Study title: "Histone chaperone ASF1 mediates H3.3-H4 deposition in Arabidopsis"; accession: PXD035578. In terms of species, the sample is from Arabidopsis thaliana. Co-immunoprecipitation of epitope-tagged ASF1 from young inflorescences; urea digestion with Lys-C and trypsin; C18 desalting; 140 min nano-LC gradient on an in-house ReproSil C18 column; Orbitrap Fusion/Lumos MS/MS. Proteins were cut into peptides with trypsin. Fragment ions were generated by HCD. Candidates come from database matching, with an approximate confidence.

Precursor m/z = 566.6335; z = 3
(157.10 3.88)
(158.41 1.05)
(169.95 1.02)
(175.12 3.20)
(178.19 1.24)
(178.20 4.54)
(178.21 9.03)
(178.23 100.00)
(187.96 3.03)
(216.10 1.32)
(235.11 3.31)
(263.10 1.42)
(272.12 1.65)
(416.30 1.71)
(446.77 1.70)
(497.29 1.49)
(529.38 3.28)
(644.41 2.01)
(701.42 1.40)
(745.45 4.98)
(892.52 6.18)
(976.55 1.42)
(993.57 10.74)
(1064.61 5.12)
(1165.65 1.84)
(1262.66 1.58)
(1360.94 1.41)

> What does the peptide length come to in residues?
The peptide has 15 residues.

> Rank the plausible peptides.
GVDFNTATFTDILKR [very high, 99%]

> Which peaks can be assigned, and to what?
175.12 y1 | 416.30 y3 | 529.38 y4 | 644.41 y5 | 745.45 y6 | 892.52 y7 | 446.77 y7²⁺ | 993.57 y8 | 497.29 y8²⁺ | 1064.61 y9 | 1165.65 y10 | 157.10 b2 | 272.12 b3 | 976.55 y8-NH3 | 1262.66 y11-NH3

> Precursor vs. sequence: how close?
Error in ppm: +0.1 (calculated m/z 566.6334).

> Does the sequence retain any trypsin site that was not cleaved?
1, C-terminal to K14.

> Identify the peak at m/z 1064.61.
For m/z 1064.61, the assignment is y9: the last 9 residues (ATFTDILKR), charge 1+.